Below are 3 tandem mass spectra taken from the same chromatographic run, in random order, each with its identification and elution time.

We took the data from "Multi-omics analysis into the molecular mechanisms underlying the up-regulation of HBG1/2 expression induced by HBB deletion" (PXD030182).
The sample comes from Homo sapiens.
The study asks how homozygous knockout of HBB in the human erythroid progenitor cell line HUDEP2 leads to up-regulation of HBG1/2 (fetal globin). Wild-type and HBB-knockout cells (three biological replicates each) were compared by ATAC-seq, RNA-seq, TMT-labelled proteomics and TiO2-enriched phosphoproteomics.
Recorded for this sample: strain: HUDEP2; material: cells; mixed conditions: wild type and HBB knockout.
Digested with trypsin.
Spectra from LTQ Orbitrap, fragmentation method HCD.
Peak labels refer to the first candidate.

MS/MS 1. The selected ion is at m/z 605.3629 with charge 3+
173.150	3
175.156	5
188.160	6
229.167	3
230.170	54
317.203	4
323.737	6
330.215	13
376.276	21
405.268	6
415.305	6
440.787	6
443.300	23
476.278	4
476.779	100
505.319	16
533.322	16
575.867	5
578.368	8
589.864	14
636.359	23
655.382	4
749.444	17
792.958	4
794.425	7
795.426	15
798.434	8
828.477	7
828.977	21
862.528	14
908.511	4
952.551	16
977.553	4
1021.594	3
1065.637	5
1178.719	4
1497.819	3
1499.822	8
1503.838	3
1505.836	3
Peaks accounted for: cleaved tag (230.170); b1 (317.203); y1 (376.276); b4^2 (476.779); y2 (505.319); b5^2 (533.322); b6^2 (589.864); y3 (636.359); b7^2 (655.382); y4 (749.444); y5 (862.528); b4 (952.551); y6 (977.553); b5 (1065.637); b6 (1178.719)
Leading candidate: [+229.1629]-SK[+229.1629]YDILMEK[+229.1629] [0.99]
Recorded at 81.7 min

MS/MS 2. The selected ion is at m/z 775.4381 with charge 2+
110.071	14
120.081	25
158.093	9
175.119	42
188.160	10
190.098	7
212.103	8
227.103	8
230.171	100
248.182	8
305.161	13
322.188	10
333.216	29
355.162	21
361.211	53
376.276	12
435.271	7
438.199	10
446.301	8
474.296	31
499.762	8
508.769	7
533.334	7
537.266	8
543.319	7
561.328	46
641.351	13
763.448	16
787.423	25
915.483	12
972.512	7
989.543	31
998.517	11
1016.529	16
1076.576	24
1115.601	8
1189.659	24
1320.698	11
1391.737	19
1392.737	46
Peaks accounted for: immonium F (120.081); y1-NH3 (158.093); y1 (175.119); internal PE (227.103); cleaved tag (230.171); y2-NH3 (305.161); y2 (322.188); a1 (333.216); internal PEQ (355.162); b1 (361.211); y3 (435.271); a2 (446.301); b2 (474.296); a3 (533.334); b3-H2O (543.319); b3 (561.328); y6 (763.448); b5 (787.423); b6 (915.483); y8-NH3 (972.512); y8 (989.543); b7-H2O (998.517); b7 (1016.529); y9 (1076.576); b8 (1115.601); y10 (1189.659)
Leading candidate: [+229.1629]-MLSPEQTVIFR [0.99]
Recorded at 93.1 min

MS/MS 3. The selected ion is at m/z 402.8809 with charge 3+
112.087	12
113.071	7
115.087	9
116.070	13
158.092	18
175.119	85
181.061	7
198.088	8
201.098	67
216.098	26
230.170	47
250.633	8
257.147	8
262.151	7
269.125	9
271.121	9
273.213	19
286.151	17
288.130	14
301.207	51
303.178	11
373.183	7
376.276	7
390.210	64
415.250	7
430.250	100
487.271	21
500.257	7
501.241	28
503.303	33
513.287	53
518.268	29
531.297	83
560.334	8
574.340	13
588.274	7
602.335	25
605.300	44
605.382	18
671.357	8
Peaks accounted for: immonium R-NH3 (112.087); y1-NH3 (158.092); y1 (175.119); internal SQ-H2O (198.088); internal SQ (216.098); cleaved tag (230.170); y4-H2O^2 (250.633); a1 (273.213); y2-NH3 (286.151); b1 (301.207); y2 (303.178); y3-NH3 (373.183); y3 (390.210); b2 (430.250); y4-H2O (500.257); y4-NH3 (501.241); a3 (503.303); b3-H2O (513.287); y4 (518.268); b3 (531.297); a4 (574.340); y5-NH3 (588.274); b4 (602.335); y5 (605.300); b5-H2O (671.357)
Leading candidate: [+229.1629]-AETASQSQR [0.99]
Recorded at 14.8 min